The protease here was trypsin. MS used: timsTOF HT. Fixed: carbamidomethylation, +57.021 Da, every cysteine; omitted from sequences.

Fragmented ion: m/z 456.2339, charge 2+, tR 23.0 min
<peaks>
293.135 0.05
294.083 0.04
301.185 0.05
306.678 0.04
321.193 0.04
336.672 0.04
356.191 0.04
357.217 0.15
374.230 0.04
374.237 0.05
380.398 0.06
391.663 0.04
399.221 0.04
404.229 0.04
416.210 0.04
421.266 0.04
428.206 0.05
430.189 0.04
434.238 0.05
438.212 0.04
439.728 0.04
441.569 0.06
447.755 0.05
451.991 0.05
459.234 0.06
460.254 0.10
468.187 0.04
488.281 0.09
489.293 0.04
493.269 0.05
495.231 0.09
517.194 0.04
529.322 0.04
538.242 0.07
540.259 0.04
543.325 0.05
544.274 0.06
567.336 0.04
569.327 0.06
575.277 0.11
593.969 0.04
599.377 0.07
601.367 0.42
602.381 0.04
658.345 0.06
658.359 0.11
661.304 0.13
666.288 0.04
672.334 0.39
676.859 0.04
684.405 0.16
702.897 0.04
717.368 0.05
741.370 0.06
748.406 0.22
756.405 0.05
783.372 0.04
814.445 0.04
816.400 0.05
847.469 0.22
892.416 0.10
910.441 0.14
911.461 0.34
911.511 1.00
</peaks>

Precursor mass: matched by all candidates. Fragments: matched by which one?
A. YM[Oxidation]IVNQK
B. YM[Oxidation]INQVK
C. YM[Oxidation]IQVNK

Option B. Matched b and y ions per candidate: 4 for A, 7 for B and 4 for C.

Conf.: high, 90%
Fragment annotation: 301.185 [y5^2+], 357.217 [y3-NH3], 374.237 [y3], 488.281 [y4], 538.242 [b4], 601.367 [y5], 666.288 [b5], 684.405 [y6-CH4SO], 748.406 [y6], 911.461 [p]